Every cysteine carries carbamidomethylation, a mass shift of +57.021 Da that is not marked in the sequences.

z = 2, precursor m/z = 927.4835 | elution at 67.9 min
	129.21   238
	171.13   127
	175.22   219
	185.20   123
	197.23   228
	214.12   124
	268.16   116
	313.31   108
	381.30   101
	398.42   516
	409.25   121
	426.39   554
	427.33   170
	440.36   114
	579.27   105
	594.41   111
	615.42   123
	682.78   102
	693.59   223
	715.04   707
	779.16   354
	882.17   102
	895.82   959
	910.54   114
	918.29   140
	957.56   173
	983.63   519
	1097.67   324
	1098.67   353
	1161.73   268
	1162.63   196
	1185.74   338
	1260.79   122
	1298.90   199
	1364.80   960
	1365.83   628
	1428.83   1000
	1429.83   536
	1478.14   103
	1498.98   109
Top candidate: KLALPAVGM[+15.9949]GASYFAADR - 0.90
Modified residues: oxidation on M9 | Calculated monoisotopic mass: 1852.9506 Da | Cleavages seen: 7 of 17 | Source protein: Dense granule protein 7 (GRA7, O00933) | Protein positions: 142-159 | Protein's organism: Toxoplasma gondii | Measured neutral mass: 1852.952 Da | Order not fixed by the main ion series: K1-A3, P5-A6, G8-M9, G10-Y13, F14-D17
Peak identities:
  175.22 y1
  579.27 y5
  957.56 y9
  1161.73 y11
  1260.79 y12
  1428.83 y14
  715.04 y14^2
  313.31 b3
  426.39 b4
  594.41 b6
  693.59 b7
  409.25 b4-17
  398.42 a4
  427.33 b4 13C
  1162.63 y11 13C
  1429.83 y14 13C

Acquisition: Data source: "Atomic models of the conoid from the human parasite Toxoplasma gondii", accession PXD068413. Organism: Toxoplasma gondii. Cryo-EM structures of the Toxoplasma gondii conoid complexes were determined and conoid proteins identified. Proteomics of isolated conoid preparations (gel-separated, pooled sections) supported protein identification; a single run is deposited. The digestion used trypsin. Data acquired on Orbitrap Eclipse. MS2 resolution: low (0.5 m/z tolerance).